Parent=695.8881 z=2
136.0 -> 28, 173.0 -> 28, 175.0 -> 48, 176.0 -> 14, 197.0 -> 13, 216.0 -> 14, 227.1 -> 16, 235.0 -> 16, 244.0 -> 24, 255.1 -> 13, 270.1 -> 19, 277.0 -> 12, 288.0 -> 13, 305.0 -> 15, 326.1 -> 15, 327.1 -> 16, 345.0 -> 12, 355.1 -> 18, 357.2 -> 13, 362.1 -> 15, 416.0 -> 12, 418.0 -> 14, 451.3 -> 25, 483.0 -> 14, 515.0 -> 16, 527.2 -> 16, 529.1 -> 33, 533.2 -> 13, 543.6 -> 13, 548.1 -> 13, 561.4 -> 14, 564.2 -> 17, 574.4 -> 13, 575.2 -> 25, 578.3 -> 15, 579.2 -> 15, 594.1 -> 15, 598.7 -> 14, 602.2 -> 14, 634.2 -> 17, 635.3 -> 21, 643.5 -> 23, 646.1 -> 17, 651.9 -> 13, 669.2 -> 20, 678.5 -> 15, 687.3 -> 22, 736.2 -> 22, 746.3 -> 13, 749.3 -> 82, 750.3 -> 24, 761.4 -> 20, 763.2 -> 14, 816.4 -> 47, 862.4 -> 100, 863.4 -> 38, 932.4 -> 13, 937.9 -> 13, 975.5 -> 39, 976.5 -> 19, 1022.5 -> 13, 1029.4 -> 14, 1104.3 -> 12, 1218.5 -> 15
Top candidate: ATDQLLNAIYIR
Certainty: 99%
Mods: none
Formula: C62H103N17O19
Monoisotopic mass: 1389.7616 Da
Precursor mass error: +0.0 ppm
Intensity explained: 43%
Cleavages seen: 8 of 11
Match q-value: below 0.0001
Source protein: ATPase associated with various cellular activities, AAA_5 (Tery_2229, Q112W6)
Location: 344-355
Species: Trichodesmium erythraeum
Neutral mass: 1389.762 Da
Annotated peaks: 175.0 is y1, 451.3 is y3, 564.2 is y4, 635.3 is y5, 749.3 is y6, 862.4 is y7, 975.5 is y8, 1218.5 is y10, 173.0 is b2, 416.0 is b4, 529.1 is b5, 270.1 is y2-H2O, 288.0 is b3 or y2, 136.0 is Imm-Y, 750.3 is y6 isotope, 863.4 is y7 isotope, 976.5 is y8 isotope

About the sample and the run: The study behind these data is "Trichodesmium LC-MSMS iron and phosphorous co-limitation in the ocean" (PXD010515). The material is from Trichodesmium erythraeum IMS101. The sample: strain: IMS101. Cleaved with trypsin. MS/MS acquired on Orbitrap Fusion. MS2 resolution: low (0.5 m/z tolerance).